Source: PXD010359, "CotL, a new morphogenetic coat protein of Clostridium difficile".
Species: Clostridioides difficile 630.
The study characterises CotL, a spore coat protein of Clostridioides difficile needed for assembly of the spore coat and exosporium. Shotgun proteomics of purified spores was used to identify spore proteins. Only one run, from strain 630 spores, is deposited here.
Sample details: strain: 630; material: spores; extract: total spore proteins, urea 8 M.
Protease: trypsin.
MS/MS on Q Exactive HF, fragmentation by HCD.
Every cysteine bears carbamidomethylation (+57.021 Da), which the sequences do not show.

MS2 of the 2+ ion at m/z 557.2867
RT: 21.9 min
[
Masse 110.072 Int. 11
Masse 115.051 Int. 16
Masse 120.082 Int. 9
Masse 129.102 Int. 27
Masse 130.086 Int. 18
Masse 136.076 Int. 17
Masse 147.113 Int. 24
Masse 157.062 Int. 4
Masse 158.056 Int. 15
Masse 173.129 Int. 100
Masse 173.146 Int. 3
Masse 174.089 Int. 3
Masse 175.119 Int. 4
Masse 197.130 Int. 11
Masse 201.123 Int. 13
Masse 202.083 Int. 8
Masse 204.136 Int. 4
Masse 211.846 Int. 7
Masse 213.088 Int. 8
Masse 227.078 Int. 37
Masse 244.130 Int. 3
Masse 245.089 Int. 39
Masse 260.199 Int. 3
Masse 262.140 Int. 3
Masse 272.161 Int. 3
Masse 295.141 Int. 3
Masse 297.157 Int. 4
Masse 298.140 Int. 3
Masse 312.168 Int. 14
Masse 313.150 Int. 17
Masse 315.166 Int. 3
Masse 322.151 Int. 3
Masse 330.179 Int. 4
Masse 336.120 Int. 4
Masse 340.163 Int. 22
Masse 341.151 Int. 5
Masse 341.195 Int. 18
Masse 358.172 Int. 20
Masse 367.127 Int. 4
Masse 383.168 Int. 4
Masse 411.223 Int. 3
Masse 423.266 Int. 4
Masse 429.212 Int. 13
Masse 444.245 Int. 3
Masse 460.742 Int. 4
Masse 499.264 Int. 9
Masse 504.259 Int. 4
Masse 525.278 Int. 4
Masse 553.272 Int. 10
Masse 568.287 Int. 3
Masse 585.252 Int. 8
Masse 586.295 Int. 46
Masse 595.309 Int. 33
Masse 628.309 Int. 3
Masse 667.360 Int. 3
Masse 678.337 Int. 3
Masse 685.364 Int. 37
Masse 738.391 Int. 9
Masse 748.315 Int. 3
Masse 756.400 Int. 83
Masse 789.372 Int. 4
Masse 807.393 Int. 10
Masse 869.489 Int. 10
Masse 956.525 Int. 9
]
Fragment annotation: 147.113 y1 +K; 204.136 y2 +G; 341.195 y3 +H; 499.264 y5 +GT; 586.295 y6 +S; 685.364 y7 +V; 756.400 y8 +A; 869.489 y9 +I; 956.525 y10 +S; 158.056 b1 +[+43.0058]-N; 245.089 b2 +S; 358.172 b3 +I; 429.212 b4 +A; 129.102 y1-H2O; 130.086 y1-NH3; 568.287 y6-H2O; 667.360 y7-H2O; 738.391 y8-H2O; 227.078 b2-H2O; 340.163 b3-H2O; 341.151 b3-NH3; 330.179 a3; 173.129 int SI-CO; 201.123 int SI; 244.130 int VSG; 272.161 int SIA; 315.166 int AVSG; 383.168 int SGTH; 110.072 imm(H)
Candidate peptides:
  [+43.0058]-NSIAVSGTHGK | 90%
Theoretical neutral mass: 1112.5574 Da | Share of listed intensity explained: 71% | Bond coverage: 9 of 10 | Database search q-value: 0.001 | From protein: UDP-N-acetylmuramate--L-alanine ligase (murC, Q181B7) | Precursor neutral mass: 1112.559 Da | Order not shown by the fragments: G7-T8